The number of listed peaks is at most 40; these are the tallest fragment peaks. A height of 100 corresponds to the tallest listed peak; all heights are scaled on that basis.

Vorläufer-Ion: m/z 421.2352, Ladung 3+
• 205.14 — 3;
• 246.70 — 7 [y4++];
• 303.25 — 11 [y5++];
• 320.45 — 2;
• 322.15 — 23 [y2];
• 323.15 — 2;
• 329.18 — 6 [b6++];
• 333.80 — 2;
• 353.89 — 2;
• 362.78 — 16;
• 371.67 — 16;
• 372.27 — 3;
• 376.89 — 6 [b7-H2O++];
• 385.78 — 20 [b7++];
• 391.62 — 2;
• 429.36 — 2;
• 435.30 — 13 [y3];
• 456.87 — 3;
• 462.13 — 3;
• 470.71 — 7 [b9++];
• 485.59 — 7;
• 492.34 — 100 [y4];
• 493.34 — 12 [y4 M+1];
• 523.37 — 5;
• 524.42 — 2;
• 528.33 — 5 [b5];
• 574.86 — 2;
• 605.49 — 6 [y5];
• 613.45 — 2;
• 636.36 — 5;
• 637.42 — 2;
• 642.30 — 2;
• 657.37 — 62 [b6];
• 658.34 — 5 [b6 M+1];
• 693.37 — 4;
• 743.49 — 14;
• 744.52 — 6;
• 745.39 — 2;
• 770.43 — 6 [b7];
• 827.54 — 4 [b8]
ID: KVNADEIGLFR [99%]
Molecular formula: C56H92N16O17; Calculated mass: 1260.6826 Da; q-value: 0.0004; Protein match: Phosphoenolpyruvate-protein phosphotransferase (ptsI, Q600I5); Species: Mesomycoplasma hyopneumoniae; Residues the ladder does not order: K1-D5, F10-R11

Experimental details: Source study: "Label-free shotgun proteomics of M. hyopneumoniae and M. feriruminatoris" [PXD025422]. Organisms in this study: Mesomycoplasma hyopneumoniae 232 and Mycoplasma feriruminatoris. Recorded for this sample: strain: 232; material: cells; medium: Hayflick medium without glucose with 0.5% sodium pyruvate; time: 48 h growth. Proteins were digested with trypsin. Which instrument and fragmentation? LTQ Orbitrap Velos and CID. Fragments were measured at unit resolution, so match them within 0.5 m/z.